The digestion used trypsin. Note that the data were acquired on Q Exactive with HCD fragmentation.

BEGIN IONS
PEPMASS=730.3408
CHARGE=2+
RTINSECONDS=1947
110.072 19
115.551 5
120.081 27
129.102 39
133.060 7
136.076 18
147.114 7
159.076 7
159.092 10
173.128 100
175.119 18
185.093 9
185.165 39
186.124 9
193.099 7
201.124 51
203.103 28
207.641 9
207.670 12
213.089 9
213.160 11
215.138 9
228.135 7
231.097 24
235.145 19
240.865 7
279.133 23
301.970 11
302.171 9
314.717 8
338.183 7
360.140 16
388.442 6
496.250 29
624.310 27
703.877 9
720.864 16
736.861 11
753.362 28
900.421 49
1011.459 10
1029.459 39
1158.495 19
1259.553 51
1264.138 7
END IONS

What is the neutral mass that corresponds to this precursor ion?
Evaluating 2 × (m/z − 1.00728) gives 1458.667 Da.

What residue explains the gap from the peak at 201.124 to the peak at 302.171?
It works out to 101.047, which fits threonine (T) (residue mass 101.048).

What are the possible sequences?
SITEEFEQGTYR
Conf.: 99%

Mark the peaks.
175.12,y1
338.18,y2
496.25,y4
624.31,y5
900.42,y7
1029.46,y8
1158.50,y9
1259.55,y10
201.12,b2
302.17,b3
1011.46,y8-H2O
173.13,a2
159.08,int GT
203.10,int TE-CO
213.09,int TE-H2O
215.14,int IT
231.10,int TE
360.14,int TEE
120.08,immonium F
136.08,immonium Y

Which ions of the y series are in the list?
y1, y2, y4, y5, y7, y8, y9 and y10.

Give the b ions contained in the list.
b2 and b3.